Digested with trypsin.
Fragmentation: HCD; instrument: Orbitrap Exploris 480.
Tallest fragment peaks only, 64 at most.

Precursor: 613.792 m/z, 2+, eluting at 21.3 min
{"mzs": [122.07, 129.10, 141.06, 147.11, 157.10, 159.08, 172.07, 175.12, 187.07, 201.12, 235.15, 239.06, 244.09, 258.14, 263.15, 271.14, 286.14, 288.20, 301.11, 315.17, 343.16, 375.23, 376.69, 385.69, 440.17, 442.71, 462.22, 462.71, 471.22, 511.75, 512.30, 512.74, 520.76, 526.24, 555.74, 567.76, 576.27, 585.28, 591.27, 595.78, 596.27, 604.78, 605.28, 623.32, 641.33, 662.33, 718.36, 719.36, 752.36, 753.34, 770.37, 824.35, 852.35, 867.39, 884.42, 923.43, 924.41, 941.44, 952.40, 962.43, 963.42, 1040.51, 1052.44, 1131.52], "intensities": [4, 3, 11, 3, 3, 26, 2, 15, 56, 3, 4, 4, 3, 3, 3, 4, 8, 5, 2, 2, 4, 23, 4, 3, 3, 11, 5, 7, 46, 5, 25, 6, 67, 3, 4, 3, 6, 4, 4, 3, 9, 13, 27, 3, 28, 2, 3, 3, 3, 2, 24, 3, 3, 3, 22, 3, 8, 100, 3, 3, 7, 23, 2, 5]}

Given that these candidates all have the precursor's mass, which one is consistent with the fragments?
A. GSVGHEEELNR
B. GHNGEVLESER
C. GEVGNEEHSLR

Choice C, GEVGNEEHSLR. Matched b and y ions by option: 2 for A, 4 for B and 17 for C.

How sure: secure, 99%
Assigned peaks:
mz,ion
175.12,y1 +R
288.20,y2 +L
375.23,y3 +S
641.33,y5 +EH
770.37,y6 +E
385.69,y6^2+
884.42,y7 +N
442.71,y7^2+
941.44,y8 +G
471.22,y8^2+
1040.51,y9 +V
520.76,y9^2+
585.28,y10^2+ +E
187.07,b2 +GE
286.14,b3 +V
343.16,b4 +G
852.35,b8
623.32,y5-H2O
752.36,y6-H2O
753.34,y6-NH3
376.69,y6-H2O^2+
867.39,y7-NH3
923.43,y8-H2O
924.41,y8-NH3
462.22,y8-H2O^2+
462.71,y8-NH3^2+
511.75,y9-H2O^2+
576.27,y10-H2O^2+
440.17,b5-NH3
159.08,a2
258.14,a3
315.17,a4
824.35,a8
604.78,parent-H2O^2+
605.28,parent-NH3^2+
129.10,internal-VG-CO
157.10,internal-VG
172.07,internal-GN
201.12,internal-SL
244.09,internal-NE
271.14,internal-VGN
301.11,internal-GNE